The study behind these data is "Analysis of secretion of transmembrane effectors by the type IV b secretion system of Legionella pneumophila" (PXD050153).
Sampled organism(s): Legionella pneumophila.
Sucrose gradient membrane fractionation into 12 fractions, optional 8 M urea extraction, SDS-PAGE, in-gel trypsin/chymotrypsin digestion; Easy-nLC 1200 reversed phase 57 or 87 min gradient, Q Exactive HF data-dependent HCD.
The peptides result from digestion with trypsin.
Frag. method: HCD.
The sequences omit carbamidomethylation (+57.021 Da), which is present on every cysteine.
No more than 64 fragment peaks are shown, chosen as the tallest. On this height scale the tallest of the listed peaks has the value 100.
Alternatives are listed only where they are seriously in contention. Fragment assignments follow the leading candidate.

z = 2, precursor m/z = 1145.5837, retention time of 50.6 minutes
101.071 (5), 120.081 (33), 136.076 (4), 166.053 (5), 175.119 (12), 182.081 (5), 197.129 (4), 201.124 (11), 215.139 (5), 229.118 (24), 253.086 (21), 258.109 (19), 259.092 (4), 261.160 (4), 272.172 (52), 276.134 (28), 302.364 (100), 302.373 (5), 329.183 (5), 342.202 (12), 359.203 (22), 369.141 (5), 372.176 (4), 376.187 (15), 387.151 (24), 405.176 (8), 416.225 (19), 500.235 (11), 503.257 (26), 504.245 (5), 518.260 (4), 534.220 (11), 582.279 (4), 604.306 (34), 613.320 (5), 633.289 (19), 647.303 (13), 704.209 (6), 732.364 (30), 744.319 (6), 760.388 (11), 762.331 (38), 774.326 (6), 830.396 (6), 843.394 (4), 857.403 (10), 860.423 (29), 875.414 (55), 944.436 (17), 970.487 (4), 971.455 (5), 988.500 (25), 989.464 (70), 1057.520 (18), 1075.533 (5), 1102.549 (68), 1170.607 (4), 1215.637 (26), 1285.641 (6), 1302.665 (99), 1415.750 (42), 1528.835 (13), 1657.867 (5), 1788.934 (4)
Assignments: 101.07 [immonium Q], 120.08 [immonium F], 175.12 [y_1], 201.12 [a_2], 229.12 [b_2], 258.11 [internal QE], 259.09 [internal EE], 261.16 [internal LF], 272.17 [y_2], 276.13 [internal FQ], 359.20 [y_3], 369.14 [internal QEE-H2O], 372.18 [internal EEL], 376.19 [b_3], 387.15 [internal QEE], 405.18 [internal FQE], 416.23 [y_4], 500.24 [internal QEEL], 503.26 [y_5], 504.25 [b_4], 518.26 [internal LFQE], 534.22 [internal FQEE], 604.31 [y_6], 633.29 [b_5], 732.36 [y_7], 744.32 [b_6-H2O], 762.33 [b_6], 843.39 [y_8-NH3], 857.40 [b_7-H2O], 860.42 [y_8], 875.41 [b_7], 970.49 [b_8-H2O], 988.50 [b_8], 989.46 [y_9], 1057.52 [b_9-H2O], 1075.53 [b_9], 1102.55 [y_10], 1170.61 [b_10-H2O], 1215.64 [y_11], 1285.64 [y_12-NH3], 1302.67 [y_12], 1415.75 [y_13], 1528.84 [y_14], 1657.87 [y_15]
What it could be: {"DLFQEELISLIEQQTSGSPR": "99%"}
Modifications: none
Explained intensity: 80%
Backbone bonds with an ion: 18 of 19
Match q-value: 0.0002
Species: Legionella pneumophila
Precursor neutral mass: 2289.153 Da
Peptide ends: one end was not made by the enzyme
Order not fixed by the main ion series: D1-L2